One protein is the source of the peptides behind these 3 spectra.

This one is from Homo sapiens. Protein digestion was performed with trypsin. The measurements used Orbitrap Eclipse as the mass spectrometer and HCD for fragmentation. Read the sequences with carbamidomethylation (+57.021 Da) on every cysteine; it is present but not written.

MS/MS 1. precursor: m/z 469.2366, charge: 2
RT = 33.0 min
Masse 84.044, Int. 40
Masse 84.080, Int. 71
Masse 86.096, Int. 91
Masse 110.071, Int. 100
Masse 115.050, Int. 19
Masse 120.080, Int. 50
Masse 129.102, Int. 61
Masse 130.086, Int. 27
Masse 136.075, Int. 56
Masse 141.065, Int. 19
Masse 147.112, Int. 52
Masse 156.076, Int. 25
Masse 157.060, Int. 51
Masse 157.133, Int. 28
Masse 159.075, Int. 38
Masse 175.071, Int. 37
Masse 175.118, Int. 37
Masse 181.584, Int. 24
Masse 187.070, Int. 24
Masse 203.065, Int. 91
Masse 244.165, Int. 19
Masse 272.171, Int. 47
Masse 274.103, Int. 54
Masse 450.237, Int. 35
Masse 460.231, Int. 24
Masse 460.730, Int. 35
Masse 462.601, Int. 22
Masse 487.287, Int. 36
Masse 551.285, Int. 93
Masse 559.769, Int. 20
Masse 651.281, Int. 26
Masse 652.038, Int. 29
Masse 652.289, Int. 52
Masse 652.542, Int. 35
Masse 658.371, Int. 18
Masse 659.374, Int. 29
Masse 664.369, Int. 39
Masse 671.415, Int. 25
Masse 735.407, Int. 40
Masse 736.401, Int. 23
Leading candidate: SDALTGM(ox)VK (confidence 0.99)
Explained peaks:
Imm-K-NH3: 84.08
Imm-L/I: 86.10
y_1-H2O: 129.10
y_1-NH3: 130.09
y_1: 147.11
a_2: 175.07
b_2: 203.07
b_3: 274.10
y_4: 450.24
prec-H2O++: 460.23
y_5-CH4SO: 487.29
y_5: 551.29
y_6: 664.37
y_7: 735.41

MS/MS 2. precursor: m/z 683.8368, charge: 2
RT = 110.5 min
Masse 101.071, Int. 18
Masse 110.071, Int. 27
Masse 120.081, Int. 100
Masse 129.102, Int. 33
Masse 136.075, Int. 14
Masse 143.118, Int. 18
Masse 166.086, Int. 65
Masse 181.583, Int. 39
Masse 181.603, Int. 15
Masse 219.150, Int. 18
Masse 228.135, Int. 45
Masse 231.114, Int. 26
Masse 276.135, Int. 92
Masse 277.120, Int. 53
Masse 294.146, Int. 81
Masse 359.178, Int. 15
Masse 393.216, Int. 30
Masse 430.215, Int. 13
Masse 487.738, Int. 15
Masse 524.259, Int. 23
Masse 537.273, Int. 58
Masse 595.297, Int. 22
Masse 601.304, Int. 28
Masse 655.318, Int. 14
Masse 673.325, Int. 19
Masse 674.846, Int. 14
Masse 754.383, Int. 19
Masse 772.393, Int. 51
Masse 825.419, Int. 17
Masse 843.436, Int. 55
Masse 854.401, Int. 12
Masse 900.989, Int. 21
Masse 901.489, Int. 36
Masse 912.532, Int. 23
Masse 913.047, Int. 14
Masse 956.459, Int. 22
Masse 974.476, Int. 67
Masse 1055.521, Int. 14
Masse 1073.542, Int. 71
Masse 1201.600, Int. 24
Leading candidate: IGTDGTQVAMVQF (confidence 0.99)
Explained peaks:
Imm-Q: 101.07
Imm-F: 120.08
a_2: 143.12
y_1: 166.09
int(QV): 228.14
y_2-H2O: 276.14
y_2-NH3: 277.12
y_2: 294.15
int(MVQ): 359.18
y_3: 393.22
int(QVAM): 430.22
y_4: 524.26
y_5: 595.30
b_7-H2O: 655.32
b_7: 673.33
prec-H2O++: 674.85
b_8-H2O: 754.38
b_8: 772.39
b_9-H2O: 825.42
b_9: 843.44
b_10-H2O: 956.46
b_10: 974.48
b_11-H2O: 1055.52
b_11: 1073.54
b_12: 1201.60

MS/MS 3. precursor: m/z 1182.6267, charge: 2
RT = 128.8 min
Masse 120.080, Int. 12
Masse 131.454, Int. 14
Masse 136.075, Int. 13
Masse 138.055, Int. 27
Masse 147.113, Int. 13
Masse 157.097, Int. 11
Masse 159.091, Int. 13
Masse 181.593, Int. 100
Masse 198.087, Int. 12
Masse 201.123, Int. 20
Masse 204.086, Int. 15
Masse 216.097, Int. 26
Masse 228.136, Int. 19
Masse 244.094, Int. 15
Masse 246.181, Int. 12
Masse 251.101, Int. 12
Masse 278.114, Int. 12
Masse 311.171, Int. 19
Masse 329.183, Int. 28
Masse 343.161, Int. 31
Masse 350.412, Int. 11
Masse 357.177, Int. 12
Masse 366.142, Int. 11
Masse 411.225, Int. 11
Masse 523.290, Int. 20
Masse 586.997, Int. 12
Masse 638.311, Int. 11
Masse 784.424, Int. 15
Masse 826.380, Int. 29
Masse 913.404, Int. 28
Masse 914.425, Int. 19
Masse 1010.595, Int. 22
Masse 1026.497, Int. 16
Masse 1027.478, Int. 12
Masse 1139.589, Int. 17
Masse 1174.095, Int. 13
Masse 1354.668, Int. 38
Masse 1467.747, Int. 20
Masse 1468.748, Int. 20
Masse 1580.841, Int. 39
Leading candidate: VGADINTILITNLLSGMDYNVK (confidence 0.99)
Explained peaks:
Imm-Y: 136.08
y_1: 147.11
b_2: 157.10
int(NT-H2O): 198.09
int(LS): 201.12
int(NT): 216.10
b_3: 228.14
int(GAD): 244.09
y_2: 246.18
int(YN): 278.11
int(INT-H2O): 311.17
int(INT): 329.18
b_4: 343.16
int(GADI): 357.18
y_4: 523.29
y_5: 638.31
b_8: 784.42
y_7: 826.38
y_8: 913.40
b_10: 1010.60
y_9: 1026.50
y_10: 1139.59
prec-NH3++: 1174.10
y_12: 1354.67
y_13: 1467.75
y_13 iso1: 1468.75
y_14: 1580.84

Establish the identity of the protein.
Collagen alpha-1(XIV) chain (COL14A1, Q05707).